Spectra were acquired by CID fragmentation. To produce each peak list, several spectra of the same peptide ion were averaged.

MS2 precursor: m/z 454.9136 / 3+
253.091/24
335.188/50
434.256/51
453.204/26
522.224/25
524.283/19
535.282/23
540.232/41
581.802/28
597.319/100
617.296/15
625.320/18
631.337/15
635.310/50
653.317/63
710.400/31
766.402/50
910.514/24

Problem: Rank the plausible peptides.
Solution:
1. TVDHSLIYVSTK (99%)

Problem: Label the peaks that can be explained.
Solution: 597.319 [y5] | 653.317 [b6] | 434.256 [y4] | 766.402 [b7] | 335.188 [y3] | 635.310 [b6-H2O] | 540.232 [b5] | 710.400 [y6] | 581.802 [y10 2+] | 453.204 [b4] | 522.224 [b5-H2O] | 910.514 [y8] | 253.091 [int(DH)] | 625.320 [a6] | 631.337 [y11 2+]

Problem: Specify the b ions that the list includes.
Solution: b4, b5, b6 and b7.

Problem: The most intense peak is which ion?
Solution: The signal at m/z 597.319 corresponds to y5, namely the last 5 residues (YVSTK), charge 1+.

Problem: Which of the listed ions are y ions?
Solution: y3, y4, y5, y6, y8, y10 and y11.

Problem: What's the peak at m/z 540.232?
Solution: The identity of the m/z 540.232 peak is b5: the first 5 residues (TVDHS), charge 1+.